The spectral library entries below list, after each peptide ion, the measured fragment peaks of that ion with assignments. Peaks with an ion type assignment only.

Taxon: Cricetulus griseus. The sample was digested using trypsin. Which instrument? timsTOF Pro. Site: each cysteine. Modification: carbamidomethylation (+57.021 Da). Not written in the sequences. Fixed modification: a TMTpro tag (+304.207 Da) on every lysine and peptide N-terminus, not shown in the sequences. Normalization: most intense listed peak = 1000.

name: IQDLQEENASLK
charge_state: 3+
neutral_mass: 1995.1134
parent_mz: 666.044
mz: [305.213, 390.303, 418.299, 451.320, 546.356, 564.402, 651.434, 660.374, 661.382, 704.465, 722.472, 746.475, 774.466, 818.505, 836.513, 902.525, 965.550, 1013.551, 1031.569, 1160.618]
intensity: [32, 65, 182, 242, 124, 203, 349, 26, 1000, 18, 112, 61, 485, 34, 70, 207, 33, 15, 92, 83]
assignment: ["intact tag", "a1", "b1", "y1", "b2", "y2", "y3", "p-NH3+++", "b3", "y4-H2O", "y4", "a4", "b4", "y5-H2O", "y5", "b5", "y6", "b6-H2O", "b6", "b7"]
Match confidence: secure, 99%

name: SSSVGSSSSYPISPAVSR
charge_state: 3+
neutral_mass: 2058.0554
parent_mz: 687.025
mz: [136.077, 141.103, 143.119, 158.095, 169.099, 171.114, 175.117, 185.093, 245.127, 256.131, 262.148, 355.197, 432.250, 461.267, 511.300, 512.286, 529.309, 538.315, 548.301, 566.310, 599.318, 616.340, 637.388, 647.368, 665.380, 704.383, 711.419, 722.398, 729.428, 791.432, 809.437, 826.479, 878.464, 896.458, 965.482, 983.498, 989.540, 1052.517, 1070.546, 1076.587, 1163.600, 1233.622]
intensity: [765, 263, 42, 121, 285, 21, 128, 200, 11, 40, 14, 17, 29, 23, 10, 60, 120, 41, 127, 468, 40, 334, 70, 24, 234, 31, 13, 301, 171, 90, 136, 1000, 54, 37, 43, 14, 80, 72, 27, 26, 13, 11]
assignment: ["Imm-Y", "internal PA-CO", "internal AV-CO", "y1-NH3", "internal PA", "internal AV", "y1", "internal SP", "y2-NH3", "internal SPA", "y2", "internal SPAV", "y4", "b2-H2O", "y5-H2O", "y5-NH3", "y5", "a3", "b3-H2O", "b3", "y6-NH3", "y6", "a4", "b4-H2O", "b4", "b5-H2O", "y7-H2O", "b5", "y7", "b6-H2O", "b6", "y8", "b7-H2O", "b7", "b8-H2O", "b8", "y9", "b9-H2O", "b9", "y10", "y11", "y12-NH3"]
Match confidence: secure, 99%